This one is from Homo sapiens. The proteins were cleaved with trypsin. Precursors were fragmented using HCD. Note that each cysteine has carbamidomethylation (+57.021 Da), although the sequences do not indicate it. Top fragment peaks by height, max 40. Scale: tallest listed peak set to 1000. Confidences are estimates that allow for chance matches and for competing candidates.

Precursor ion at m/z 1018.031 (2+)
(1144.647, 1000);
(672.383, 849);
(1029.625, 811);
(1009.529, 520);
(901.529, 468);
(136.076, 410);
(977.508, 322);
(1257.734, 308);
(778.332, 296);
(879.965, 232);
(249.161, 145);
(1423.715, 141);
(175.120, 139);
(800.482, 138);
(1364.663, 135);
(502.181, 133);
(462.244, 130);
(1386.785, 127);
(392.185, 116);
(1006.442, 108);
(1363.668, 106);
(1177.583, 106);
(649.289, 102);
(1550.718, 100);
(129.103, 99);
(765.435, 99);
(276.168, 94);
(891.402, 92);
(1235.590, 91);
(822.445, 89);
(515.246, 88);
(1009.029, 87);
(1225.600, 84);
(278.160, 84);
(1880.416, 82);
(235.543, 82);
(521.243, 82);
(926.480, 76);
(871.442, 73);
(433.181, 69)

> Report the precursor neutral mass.
Result 2034.047 Da; calc: (m/z − 1.00728) × 2.

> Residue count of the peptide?
Residue count: 16.

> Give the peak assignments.
* 136.08 = immonium Y
* 175.12 = y1
* 249.16 = a2
* 276.17 = y2
* 392.19 = b3
* 462.24 = y3
* 502.18 = internal DQEE
* 649.29 = b5
* 672.38 = y5
* 778.33 = b6
* 800.48 = y6
* 822.45 = y13^2+
* 871.44 = b14-H2O^2+
* 879.97 = y14^2+
* 891.40 = b7
* 901.53 = y7
* 1006.44 = b8
* 1009.03 = precursor-H2O^2+
* 1009.53 = precursor-NH3^2+
* 1029.63 = y8
* 1144.65 = y9
* 1235.59 = b10
* 1257.73 = y10
* 1363.67 = b11
* 1364.66 = b11 13C
* 1386.79 = y11

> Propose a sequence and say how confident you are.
{"YIDQEELN[Deamidated]KTKPIWTR": 0.99}

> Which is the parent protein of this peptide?
Heat shock protein HSP 90-alpha A2 (HSP90AA2P, Q14568), residues 283 to 298 (other genes whose proteins hold it: 3).

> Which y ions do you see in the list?
y1, y2, y3, y5, y6, y7, y8, y9, y10, y11, y13 and y14.

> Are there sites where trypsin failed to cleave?
Cleavage did not occur after K9; the total is 1.